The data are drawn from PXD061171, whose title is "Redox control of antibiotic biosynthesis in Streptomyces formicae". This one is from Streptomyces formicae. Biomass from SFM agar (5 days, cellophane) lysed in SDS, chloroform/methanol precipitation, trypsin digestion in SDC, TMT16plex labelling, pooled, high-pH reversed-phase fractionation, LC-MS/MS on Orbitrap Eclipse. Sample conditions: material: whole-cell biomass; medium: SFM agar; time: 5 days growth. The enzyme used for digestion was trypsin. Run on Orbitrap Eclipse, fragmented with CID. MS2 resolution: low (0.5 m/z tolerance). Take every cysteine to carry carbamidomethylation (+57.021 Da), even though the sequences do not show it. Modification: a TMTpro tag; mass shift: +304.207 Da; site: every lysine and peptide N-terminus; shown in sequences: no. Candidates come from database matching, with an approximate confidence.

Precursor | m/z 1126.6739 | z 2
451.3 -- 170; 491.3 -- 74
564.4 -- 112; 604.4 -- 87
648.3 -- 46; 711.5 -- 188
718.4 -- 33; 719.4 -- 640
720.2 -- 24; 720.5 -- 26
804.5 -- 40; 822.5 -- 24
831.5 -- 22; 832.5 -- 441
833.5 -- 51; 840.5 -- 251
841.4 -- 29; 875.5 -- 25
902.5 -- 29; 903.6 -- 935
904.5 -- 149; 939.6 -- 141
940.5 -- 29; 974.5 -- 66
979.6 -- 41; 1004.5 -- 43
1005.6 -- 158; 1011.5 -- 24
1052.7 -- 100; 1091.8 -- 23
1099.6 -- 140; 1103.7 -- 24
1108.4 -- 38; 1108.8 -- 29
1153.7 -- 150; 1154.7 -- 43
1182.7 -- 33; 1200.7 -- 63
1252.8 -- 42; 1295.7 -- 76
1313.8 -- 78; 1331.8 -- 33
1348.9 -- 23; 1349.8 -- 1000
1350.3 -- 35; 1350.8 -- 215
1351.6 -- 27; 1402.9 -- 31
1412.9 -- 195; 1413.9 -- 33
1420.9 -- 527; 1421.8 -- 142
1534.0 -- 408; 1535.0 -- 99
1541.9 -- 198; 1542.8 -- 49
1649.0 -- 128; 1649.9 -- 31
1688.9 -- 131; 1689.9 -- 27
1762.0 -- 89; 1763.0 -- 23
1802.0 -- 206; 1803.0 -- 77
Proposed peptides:
1) GELDIAPVTLVEFLK (confidence 99%)
Bonds covered: 13 of 14
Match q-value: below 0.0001
From protein: Chorismate dehydratase (mqnA, A0A291QDT4)
Measured neutral mass: 2251.333 Da
Residues whose order the peaks leave open: G1-E2
Ion assignments: y9+ at 1349.8, b6+ at 903.6, b4+ at 719.4, y10+ at 1420.9, b5+ at 832.5, y11+ at 1534.0, y4+ at 840.5, b14+ at 1802.0, b12+ at 1541.9, b11+ at 1412.9, y3+ at 711.5, y1+ at 451.3, y7+ at 1153.7, b6+ isotope at 904.5, y10+ isotope at 1421.8, y5+ at 939.6, b8+ at 1099.6, b13+ at 1688.9, y12+ at 1649.0, y2+ at 564.4, y6+ at 1052.7, y11+ isotope at 1535.0, y13+ at 1762.0, b3+ at 604.4, b10+ at 1313.8, b14+ isotope at 1803.0, b10-H2O+ at 1295.7, b2+ at 491.3, b9+ at 1200.7, b5+ isotope at 833.5, b12+ isotope at 1542.8, y7+ isotope at 1154.7, y8+ at 1252.8, a5+ at 804.5, y9-H2O+ at 1331.8, b9-H2O+ at 1182.7, b11+ isotope at 1413.9, y10-H2O+ at 1402.9, y12+ isotope at 1649.9, y5+ isotope at 940.5, y4+ isotope at 841.4, b13+ isotope at 1689.9, a6+ at 875.5, y4-H2O+ at 822.5, y13+ isotope at 1763.0